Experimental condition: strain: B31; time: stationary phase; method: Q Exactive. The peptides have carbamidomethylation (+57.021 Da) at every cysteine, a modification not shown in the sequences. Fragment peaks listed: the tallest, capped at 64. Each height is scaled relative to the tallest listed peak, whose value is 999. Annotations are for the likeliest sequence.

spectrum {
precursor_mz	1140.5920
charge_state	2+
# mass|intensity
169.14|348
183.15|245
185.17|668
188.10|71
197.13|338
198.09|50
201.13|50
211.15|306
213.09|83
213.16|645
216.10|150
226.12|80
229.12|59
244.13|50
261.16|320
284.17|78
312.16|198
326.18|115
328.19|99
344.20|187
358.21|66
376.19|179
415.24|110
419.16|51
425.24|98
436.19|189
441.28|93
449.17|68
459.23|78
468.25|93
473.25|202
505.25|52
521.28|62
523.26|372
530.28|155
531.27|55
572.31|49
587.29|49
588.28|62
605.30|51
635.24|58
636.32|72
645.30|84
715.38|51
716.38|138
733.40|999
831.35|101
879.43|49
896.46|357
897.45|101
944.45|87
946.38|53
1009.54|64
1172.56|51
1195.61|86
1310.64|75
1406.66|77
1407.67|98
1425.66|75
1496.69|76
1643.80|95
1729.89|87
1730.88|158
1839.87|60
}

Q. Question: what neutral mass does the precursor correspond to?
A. Mass (neutral) 2279.169 Da, computed as (m/z − 1.00728) × 2.

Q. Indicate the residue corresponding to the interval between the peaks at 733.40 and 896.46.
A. Delta = 163.06; match: tyrosine (Y) (residue mass 163.06).

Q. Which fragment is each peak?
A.
261.16  y(2) +NK
376.19  y(3) +D
523.26  y(4) +F
733.40  y(6) +PI
896.46  y(7) +Y
1009.54  y(8) +I
1195.61  y(10) +GE
1310.64  y(11) +N[+0.9840]
1425.66  y(12) +D
1496.69  y(13) +A
1643.80  y(14) +F
213.16  b(2) +IV
441.28  b(4) +ID
244.13  y(2)-NH3
505.25  y(4)-H2O
715.38  y(6)-H2O
716.38  y(6)-NH3
879.43  y(7)-NH3
1407.67  y(12)-H2O
185.17  a(2)
169.14  internal PV-CO
183.15  internal PI-CO
197.13  internal PV
201.13  internal ID-CO
211.15  internal PI
213.09  internal DP
229.12  internal ID
312.16  internal DPV
326.18  internal IDP
328.19  internal VID
344.20  internal PVF
358.21  internal PIF
415.24  internal PVFA
425.24  internal VIDP
449.17  internal FADN[+0.9840]
459.23  internal DPVF
473.25  internal PIFD
521.28  internal YPIF
587.29  internal PIFDN
645.30  internal PVFADN[+0.9840]

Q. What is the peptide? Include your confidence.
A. IVIDPVFADN[+0.9840]GEIYPIFDNK
Confidence: 99%

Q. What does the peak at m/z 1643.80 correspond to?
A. Assignment for m/z 1643.80: y(14), i.e. the last 14 residues (FADNGEIYPIFDNK), charge 1+.